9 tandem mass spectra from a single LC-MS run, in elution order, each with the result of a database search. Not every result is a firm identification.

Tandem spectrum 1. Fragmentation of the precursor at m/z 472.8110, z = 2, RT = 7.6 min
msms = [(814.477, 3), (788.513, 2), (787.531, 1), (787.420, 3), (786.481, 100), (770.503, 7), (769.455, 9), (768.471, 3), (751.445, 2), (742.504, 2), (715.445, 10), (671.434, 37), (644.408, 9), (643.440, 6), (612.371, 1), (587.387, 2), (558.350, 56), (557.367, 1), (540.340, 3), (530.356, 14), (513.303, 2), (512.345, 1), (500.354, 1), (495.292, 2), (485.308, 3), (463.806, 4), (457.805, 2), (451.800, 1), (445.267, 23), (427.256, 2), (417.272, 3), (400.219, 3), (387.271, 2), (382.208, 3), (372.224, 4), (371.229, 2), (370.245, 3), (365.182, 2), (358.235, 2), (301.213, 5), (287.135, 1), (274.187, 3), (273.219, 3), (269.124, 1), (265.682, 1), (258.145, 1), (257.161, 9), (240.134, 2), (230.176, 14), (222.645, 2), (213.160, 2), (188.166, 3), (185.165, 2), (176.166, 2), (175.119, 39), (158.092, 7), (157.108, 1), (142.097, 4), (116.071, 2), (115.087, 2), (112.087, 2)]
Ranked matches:
#1 [+229.1629]-AGSIIVR [99%]
Matched peaks: 175.119 is y1, 274.187 is y2, 387.271 is y3, 500.354 is y4, 587.387 is y5, 644.408 is y6, 445.267 is b3, 558.350 is b4, 671.434 is b5, 770.503 is b6, 157.108 is y1-H2O, 158.092 is y1-NH3, 257.161 is y2-NH3, 370.245 is y3-NH3, 427.256 is b3-H2O, 540.340 is b4-H2O, 417.272 is a3, 742.504 is a6, 463.806 is precursor-H2O²⁺, 185.165 is int(IV-CO), 213.160 is int(IV), 240.134 is int(GSI-H2O), 258.145 is int(GSI), 371.229 is int(GSII), 112.087 is imm. R-NH3

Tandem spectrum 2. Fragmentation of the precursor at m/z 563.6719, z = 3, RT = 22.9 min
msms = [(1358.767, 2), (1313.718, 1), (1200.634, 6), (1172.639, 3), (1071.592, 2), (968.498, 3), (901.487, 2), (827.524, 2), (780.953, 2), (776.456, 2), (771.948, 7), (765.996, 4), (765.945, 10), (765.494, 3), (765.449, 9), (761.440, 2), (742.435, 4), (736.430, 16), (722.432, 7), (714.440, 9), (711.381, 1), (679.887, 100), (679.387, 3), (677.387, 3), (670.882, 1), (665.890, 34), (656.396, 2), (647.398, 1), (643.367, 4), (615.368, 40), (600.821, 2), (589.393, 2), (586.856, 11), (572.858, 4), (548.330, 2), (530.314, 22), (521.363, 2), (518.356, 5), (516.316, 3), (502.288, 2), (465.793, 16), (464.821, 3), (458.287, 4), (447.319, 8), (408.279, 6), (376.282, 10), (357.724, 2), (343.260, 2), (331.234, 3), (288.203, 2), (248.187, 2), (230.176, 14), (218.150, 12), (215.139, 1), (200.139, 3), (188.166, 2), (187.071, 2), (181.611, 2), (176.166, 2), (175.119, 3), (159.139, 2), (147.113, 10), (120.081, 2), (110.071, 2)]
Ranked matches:
#1 [+229.1629]-SAGGIVLTGS[+27.9949]AAAK[+229.1629] [85%]
Matched peaks: 376.282 is y1, 447.319 is y2, 518.356 is y3, 589.393 is y4, 761.440 is y6, 502.288 is b4, 615.368 is b5, 714.440 is b6, 827.524 is b7, 1313.718 is b13

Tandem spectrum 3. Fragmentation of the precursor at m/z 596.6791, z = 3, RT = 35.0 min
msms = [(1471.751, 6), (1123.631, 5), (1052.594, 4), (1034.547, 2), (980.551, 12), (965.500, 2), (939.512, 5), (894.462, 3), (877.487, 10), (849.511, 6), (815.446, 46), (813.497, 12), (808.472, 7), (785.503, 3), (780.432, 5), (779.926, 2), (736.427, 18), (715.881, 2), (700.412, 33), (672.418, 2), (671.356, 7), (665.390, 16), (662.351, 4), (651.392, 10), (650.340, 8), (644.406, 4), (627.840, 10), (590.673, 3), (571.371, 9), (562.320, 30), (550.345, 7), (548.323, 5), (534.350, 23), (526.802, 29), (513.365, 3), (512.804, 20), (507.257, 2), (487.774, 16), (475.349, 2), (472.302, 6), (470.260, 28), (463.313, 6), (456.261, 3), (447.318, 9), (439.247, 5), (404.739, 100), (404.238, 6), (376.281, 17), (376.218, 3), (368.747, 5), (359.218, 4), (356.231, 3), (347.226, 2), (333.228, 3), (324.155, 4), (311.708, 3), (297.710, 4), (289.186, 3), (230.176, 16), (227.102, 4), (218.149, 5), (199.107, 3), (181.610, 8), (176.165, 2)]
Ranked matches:
#1 [+229.1629]-ELVELPPETSSK[+229.1629] isolated at M+1 [99%]
Matched peaks: 376.281 is y1, 463.313 is y2, 550.345 is y3, 651.392 is y4, 780.432 is y5, 877.487 is y6, 439.247 is y6²⁺, 487.774 is y7²⁺, 359.218 is b1, 472.302 is b2, 571.371 is b3, 700.412 is b4, 813.497 is b5, 672.418 is a4, 785.503 is a5, 590.673 is precursor-NH3³⁺

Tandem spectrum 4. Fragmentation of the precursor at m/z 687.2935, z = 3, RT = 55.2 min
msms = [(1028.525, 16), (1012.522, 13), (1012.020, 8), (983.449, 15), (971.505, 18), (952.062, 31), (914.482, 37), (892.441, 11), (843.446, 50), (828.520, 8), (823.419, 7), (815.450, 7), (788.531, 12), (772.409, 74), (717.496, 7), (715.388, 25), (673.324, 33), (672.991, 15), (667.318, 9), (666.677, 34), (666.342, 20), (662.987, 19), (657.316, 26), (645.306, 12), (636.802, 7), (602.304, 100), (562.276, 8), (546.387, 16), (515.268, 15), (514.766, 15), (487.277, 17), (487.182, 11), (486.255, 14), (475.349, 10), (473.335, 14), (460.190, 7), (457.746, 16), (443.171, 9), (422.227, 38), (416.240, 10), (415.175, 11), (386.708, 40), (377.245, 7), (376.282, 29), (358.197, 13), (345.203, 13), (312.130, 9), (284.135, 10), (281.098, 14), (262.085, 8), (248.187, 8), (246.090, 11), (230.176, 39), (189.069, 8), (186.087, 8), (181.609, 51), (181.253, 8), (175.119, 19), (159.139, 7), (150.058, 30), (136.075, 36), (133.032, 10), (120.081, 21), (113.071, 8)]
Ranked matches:
#1 [+229.1629]-DAADLGAAGGM[+15.9949]GGMGGMGGMM [70%]
#2 [+229.1629]-DAADLGAAGGMGGM[+15.9949]GGMGGMM [15%]
#3 [+229.1629]-DAADLGAAGGMGGMGGM[+15.9949]GGMM [15%]
Matched peaks, assuming the first: 150.058 is y1, 281.098 is y2, 345.203 is b1, 416.240 is b2, 487.277 is b3, 602.304 is b4, 715.388 is b5, 772.409 is b6, 843.446 is b7, 914.482 is b8, 971.505 is b9, 1028.525 is b10, 815.450 is a7, 186.087 is int(AGG), 246.090 is int(GGM), 262.085 is int(GGM[+15.9949])

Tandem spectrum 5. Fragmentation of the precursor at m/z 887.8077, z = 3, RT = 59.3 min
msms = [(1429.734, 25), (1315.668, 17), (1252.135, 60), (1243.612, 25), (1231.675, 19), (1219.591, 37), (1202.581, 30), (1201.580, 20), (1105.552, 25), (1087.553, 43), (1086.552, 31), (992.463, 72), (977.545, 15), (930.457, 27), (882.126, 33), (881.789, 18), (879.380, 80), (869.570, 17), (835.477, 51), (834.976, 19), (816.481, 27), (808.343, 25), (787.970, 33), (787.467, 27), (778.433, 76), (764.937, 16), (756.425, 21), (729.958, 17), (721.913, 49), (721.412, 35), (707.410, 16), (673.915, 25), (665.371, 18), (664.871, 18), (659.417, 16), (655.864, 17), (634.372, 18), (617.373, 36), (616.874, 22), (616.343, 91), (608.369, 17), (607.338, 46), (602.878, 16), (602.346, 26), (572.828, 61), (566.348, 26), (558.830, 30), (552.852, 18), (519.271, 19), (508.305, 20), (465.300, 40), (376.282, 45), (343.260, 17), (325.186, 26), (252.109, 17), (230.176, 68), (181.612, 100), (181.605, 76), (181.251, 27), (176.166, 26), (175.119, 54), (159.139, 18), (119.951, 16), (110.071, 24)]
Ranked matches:
#1 [+229.1629]-K[+229.1629]EQGNESPLNIIAC[+57.0215]ENMVR isolated at M+1 [99%]
Matched peaks: 175.119 is y1, 519.271 is y4, 808.343 is y6, 879.380 is y7, 992.463 is y8, 1105.552 is y9, 1219.591 is y10, 1429.734 is y12, 508.305 is b5²⁺, 572.828 is b6²⁺, 1231.675 is b7, 616.343 is b7²⁺, 664.871 is b8²⁺, 721.412 is b9²⁺, 778.433 is b10²⁺, 834.976 is b11²⁺, 1087.553 is y9-H2O, 1201.580 is y10-H2O, 1202.581 is y10-NH3, 1315.668 is y11-NH3, 607.338 is b7-H2O²⁺, 655.864 is b8-H2O²⁺, 881.789 is precursor-NH3³⁺, 325.186 is int(PLN), 665.371 is b8²⁺ 13C, 721.913 is b9²⁺ 13C, 835.477 is b11²⁺ 13C, 882.126 is precursor-NH3³⁺ 13C

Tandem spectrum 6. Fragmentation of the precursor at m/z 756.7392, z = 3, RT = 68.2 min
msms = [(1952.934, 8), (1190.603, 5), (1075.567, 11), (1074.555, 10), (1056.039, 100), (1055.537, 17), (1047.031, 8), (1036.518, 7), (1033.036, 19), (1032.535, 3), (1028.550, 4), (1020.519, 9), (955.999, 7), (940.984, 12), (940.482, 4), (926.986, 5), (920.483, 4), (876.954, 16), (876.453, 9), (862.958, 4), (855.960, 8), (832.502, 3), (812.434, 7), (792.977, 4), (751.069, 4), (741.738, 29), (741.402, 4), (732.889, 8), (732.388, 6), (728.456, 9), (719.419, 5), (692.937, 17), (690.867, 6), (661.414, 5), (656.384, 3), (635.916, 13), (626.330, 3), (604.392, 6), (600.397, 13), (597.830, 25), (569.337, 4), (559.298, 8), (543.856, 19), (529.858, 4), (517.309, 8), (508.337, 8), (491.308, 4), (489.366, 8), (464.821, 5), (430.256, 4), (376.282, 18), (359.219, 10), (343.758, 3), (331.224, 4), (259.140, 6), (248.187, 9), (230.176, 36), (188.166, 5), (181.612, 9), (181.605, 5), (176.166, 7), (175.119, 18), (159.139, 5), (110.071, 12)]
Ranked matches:
#1 [+229.1629]-EAEYK[+229.1629]DWT[+27.9949]IEQITR [80%]
Matched peaks: 175.119 is y1, 517.309 is y4, 1074.555 is y8, 359.219 is b1, 430.256 is b2, 559.298 is b3, 597.830 is b6²⁺, 690.867 is b7²⁺, 876.453 is b10²⁺, 940.482 is b11²⁺, 259.140 is y2-NH3, 331.224 is a1, 751.069 is precursor-NH3³⁺, 876.954 is b10²⁺ 13C, 1075.567 is y8 13C

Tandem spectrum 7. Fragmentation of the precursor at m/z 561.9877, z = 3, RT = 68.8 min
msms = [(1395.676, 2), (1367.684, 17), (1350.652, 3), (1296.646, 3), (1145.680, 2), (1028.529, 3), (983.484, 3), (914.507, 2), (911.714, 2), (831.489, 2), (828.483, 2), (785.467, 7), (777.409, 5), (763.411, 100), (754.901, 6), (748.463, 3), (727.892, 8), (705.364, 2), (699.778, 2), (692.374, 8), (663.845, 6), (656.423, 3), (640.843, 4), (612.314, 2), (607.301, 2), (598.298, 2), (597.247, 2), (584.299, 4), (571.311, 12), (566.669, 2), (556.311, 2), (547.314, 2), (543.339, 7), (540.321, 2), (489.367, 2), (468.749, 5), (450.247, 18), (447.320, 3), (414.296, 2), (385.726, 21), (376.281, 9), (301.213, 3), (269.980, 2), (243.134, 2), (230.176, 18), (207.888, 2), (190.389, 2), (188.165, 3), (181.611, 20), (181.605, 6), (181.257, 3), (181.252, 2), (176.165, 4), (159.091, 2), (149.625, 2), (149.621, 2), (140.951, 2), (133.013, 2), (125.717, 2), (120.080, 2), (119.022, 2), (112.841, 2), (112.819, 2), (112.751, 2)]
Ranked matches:
#1 [+229.1629]-ALEIEEMQLK[+229.1629] with a sodium ion in place of a proton (+21.982 Da); the site is not settled [90%]
Matched peaks: 376.281 is y1, 489.367 is y2, 748.463 is y4, 450.247 is y5²⁺, 1028.529 is y6, 571.311 is y7²⁺, 692.374 is y9²⁺, 301.213 is b1, 414.296 is b2, 543.339 is b3, 656.423 is b4, 785.467 is b5, 556.311 is precursor-NH3³⁺

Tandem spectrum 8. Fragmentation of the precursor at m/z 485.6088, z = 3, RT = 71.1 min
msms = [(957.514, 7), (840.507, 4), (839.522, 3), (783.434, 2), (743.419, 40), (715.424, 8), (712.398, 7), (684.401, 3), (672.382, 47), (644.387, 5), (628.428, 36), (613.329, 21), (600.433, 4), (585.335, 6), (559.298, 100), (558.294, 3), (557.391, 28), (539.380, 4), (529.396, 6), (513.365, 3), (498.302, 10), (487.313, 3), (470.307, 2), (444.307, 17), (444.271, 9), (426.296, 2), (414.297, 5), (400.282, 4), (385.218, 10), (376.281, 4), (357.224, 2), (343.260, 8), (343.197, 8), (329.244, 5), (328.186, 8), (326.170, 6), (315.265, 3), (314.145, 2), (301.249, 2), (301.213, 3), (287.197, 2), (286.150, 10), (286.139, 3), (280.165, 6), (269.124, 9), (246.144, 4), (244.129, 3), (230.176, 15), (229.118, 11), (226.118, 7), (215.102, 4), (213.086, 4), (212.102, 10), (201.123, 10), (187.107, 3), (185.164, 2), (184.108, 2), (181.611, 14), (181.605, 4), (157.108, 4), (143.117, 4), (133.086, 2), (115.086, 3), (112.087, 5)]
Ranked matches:
#1 [+229.1629]-VDDLAVDLVE[-18.0106]R [65%]
Matched peaks: 286.150 is y2, 385.218 is y3, 498.302 is y4, 613.329 is y5, 712.398 is y6, 783.434 is y7, 329.244 is b1, 444.271 is b2, 559.298 is b3, 672.382 is b4, 743.419 is b5, 957.514 is b7, 157.108 is y1-H2O, 269.124 is y2-NH3, 184.108 is y3-H2O²⁺, 301.249 is a1, 644.387 is a4, 715.424 is a5, 187.107 is int(VD-CO), 201.123 is int(DL-CO), 215.102 is int(VD), 229.118 is int(DL), 286.139 is int(AVD), 328.186 is int(VDL), 112.087 is imm. R-NH3

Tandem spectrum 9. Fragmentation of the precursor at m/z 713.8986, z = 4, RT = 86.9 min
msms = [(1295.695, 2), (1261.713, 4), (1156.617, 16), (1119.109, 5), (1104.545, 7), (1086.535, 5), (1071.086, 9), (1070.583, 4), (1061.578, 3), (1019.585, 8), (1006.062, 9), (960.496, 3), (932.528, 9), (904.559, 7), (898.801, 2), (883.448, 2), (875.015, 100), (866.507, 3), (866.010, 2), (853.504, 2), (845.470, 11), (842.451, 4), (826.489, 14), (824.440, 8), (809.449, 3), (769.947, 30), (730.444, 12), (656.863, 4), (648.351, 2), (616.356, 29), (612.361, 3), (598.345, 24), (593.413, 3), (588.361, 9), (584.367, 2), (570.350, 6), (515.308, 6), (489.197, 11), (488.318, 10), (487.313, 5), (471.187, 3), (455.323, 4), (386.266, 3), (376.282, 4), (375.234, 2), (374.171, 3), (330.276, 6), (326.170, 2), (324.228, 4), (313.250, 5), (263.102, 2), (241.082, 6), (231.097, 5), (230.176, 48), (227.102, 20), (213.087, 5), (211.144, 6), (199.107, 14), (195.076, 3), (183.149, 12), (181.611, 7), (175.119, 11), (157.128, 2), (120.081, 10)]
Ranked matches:
#1 EEK[+229.1629]PEFDPILLRPVDDLELTVR [99%]
Matched peaks: 175.119 is y1, 375.234 is y3, 488.318 is y4, 730.444 is y6, 845.470 is y7, 960.496 is y8, 1156.617 is y10, 656.863 is y11²⁺, 769.947 is y13²⁺, 826.489 is y14²⁺, 875.015 is y15²⁺, 932.528 is y16²⁺, 1006.062 is y17²⁺, 1070.583 is y18²⁺, 1119.109 is y19²⁺, 842.451 is b5, 1104.545 is b7, 1295.695 is y11-NH3, 648.351 is y11-NH3²⁺, 866.010 is y15-H2O²⁺, 866.507 is y15-NH3²⁺, 1061.578 is y18-H2O²⁺, 241.082 is b2-H2O, 824.440 is b5-H2O, 1086.535 is b7-H2O, 231.097 is a2, 183.149 is int(PI-CO), 199.107 is int(PE-CO), 211.144 is int(PI), 213.087 is int(DP), 227.102 is int(PE), 263.102 is int(FD), 324.228 is int(PIL), 326.170 is int(DPI), 374.171 is int(PEF), 489.197 is int(PEFD), 593.413 is int(PILLR), 120.081 is imm. F, 1071.086 is y18²⁺ 13C

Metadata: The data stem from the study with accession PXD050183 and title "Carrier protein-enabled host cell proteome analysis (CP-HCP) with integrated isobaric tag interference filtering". The sample was taken from Escherichia coli. DH5-alpha E. coli grown in LB, lysed, trypsin-digested, TMT-labelled and multiplexed with varying carrier proteome and BSA; analysed on Orbitrap Fusion by data-dependent MS2 or SPS-MS3 with real-time search. Experimental condition: strain: DH5-alpha; material: cell lysate digest; medium: LB broth. Digestion enzyme: trypsin. Mass spectrometer Orbitrap Fusion, fragmentation HCD.